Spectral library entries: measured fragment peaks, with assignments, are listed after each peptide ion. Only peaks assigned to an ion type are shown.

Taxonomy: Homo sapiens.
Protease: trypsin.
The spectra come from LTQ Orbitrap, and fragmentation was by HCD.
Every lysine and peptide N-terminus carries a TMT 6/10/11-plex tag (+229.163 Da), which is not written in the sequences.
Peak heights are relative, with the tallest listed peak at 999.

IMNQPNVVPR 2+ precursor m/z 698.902
112.087 50 Imm-R-NH3
158.093 51 y1-NH3+
175.119 197 y1+
230.171 999 intact tag
255.145 126 y2-NH3+
272.172 130 y2+
311.171 84 internal PNV
315.260 187 a1+
343.255 250 b1+
371.241 33 y3+
374.149 31 internal MNQ
410.240 52 internal PNVV
474.294 51 b2+
588.340 93 b3+
681.408 119 y6+
688.403 64 a4+
690.389 29 prec-NH3++
716.396 253 b4+
923.506 40 y8+
927.488 138 b6+
1026.562 55 b7+
1054.546 97 y9+
Confidence: confident, 99%

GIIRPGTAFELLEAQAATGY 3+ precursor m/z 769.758
120.081 96 Imm-F
136.076 148 Imm-Y
155.082 94 internal PG
159.076 108 internal GT
172.108 43 internal AQ-CO
173.092 71 internal TA
182.081 235 y1+
183.076 65 internal EA-H2O
200.103 137 internal AQ
201.087 29 internal EA
230.171 257 intact tag
239.102 158 y2+
243.134 89 internal EL
271.141 44 internal AQA
340.150 54 y3+
393.177 46 y4-H2O+
498.314 37 b8++
571.849 76 b9++
636.370 901 b10++
652.437 50 b4-NH3+
684.396 56 b11-NH3++
692.912 999 b11++
749.454 588 b12++
813.975 819 b13++
849.495 206 b14++
913.520 69 b15++
1271.736 98 b10+
1356.816 30 a11+
1384.814 62 b11+
Confidence: confident, 98%